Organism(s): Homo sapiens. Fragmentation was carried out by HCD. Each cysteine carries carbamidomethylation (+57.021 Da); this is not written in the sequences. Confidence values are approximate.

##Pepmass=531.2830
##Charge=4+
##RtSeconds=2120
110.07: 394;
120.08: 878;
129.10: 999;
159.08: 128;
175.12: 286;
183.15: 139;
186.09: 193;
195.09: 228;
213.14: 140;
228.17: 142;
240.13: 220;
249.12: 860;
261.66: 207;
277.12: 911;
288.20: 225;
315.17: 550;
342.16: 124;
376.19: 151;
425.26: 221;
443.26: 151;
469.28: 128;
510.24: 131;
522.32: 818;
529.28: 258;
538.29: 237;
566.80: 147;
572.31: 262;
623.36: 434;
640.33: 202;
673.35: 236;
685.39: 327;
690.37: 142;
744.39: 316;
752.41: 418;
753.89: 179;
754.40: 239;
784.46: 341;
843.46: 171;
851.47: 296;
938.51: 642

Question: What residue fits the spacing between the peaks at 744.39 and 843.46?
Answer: The peaks are 99.07 apart, matching valine (V) with residue mass 99.07.

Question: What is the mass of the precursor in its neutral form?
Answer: 2121.103 Da, which is the difference m/z − 1.00728 multiplied by 4.

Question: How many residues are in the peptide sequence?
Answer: The peptide is 20 residues long.

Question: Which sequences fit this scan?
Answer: {"KVTGTEGAVFGHSVETPHIR": "99%"}

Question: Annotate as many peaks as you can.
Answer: 175.12 is y1+ | 288.20 is y2+ | 425.26 is y3+ | 213.14 is y3++ | 522.32 is y4+ | 261.66 is y4++ | 623.36 is y5+ | 752.41 is y6+ | 851.47 is y7+ | 938.51 is y8+ | 538.29 is y9++ | 566.80 is y10++ | 640.33 is y11++ | 753.89 is y14++ | 228.17 is b2+ | 673.35 is b7+ | 744.39 is b8+ | 843.46 is b9+ | 529.28 is y9-H2O++ | 469.28 is b5-H2O+ | 159.08 is TG internal | 195.09 is GH internal | 342.16 is FGH internal | 110.07 is imm H | 120.08 is imm F | 754.40 is y14++ isotope